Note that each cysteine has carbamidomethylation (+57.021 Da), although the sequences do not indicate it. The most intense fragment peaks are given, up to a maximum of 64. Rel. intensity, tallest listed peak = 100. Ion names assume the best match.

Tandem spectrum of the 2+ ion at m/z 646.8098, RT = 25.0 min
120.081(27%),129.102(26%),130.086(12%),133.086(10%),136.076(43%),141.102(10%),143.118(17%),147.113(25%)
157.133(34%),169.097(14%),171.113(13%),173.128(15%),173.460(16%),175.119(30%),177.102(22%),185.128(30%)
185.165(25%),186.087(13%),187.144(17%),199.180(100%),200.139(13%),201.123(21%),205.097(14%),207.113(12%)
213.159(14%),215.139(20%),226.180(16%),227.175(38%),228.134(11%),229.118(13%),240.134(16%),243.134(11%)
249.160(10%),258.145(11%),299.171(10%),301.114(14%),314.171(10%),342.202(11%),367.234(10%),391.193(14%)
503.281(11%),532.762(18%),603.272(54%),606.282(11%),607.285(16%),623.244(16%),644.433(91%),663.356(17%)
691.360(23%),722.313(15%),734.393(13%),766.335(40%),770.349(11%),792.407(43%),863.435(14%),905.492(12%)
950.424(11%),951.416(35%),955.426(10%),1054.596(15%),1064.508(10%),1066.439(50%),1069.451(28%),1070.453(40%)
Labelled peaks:
immonium Y	136.076
y1	175.119
a2	199.180
b2	227.175
internal DGQ	301.114
b3	342.202
y3	391.193
y5	603.272
y6	766.335
y8	951.416
y9	1066.439
Peptide candidates:
1. LLDGQYPDTDR	near certain
PTMs: none; Formula: C55H85N15O21; Precursor error: +0.5 ppm; Share of listed intensity explained: 31%

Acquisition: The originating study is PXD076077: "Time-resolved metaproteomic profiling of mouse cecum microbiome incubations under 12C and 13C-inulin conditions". Cecal microbial cells incubated anaerobically at 37 °C in 10-fold diluted Gifu medium with 4 g/l inulin or U-13C-inulin; proteins trypsin-digested; label-free DDA LC-MS/MS on Orbitrap Fusion. Enzyme used for proteolysis: trypsin. Acquisition details: instrument Orbitrap Fusion, fragmentation HCD.